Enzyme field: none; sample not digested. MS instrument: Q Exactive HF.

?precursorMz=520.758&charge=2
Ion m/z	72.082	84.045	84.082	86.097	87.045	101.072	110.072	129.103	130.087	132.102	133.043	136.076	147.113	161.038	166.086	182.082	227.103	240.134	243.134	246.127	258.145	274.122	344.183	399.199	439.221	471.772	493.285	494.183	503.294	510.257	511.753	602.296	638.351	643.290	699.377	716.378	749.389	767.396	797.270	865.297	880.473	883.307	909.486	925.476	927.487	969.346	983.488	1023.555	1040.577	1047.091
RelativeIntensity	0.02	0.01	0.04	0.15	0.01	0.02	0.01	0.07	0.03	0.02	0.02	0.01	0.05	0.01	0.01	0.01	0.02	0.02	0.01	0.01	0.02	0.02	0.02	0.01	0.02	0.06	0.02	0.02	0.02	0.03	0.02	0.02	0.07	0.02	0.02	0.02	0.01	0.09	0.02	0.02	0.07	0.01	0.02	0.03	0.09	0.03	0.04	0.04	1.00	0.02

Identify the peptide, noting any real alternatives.
GCIEKAYEK (confidence 99%)

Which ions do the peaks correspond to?
84.045 Imm-E-H2O, 84.082 Imm-K-NH3, 86.097 Imm-L/I, 129.103 y1-H2O, 130.087 y1-NH3, 133.043 a2, 136.076 Imm-Y, 147.113 y1, 161.038 b2, 246.127 a3, 258.145 y2-H2O, 274.122 b3, 439.221 y3, 510.257 y4, 511.753 prec-H2O^2, 602.296 b6, 638.351 y5, 749.389 y6-H2O, 767.396 y6, 880.473 y7, 983.488 y8

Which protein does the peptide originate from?
26S proteasome non-ATPase regulatory subunit 8 (PSMD8, P48556), residues 273 to 281.

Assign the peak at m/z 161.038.
The peak at m/z 161.038 comes from b2, that is, the first 2 residues (GC), charge 1+.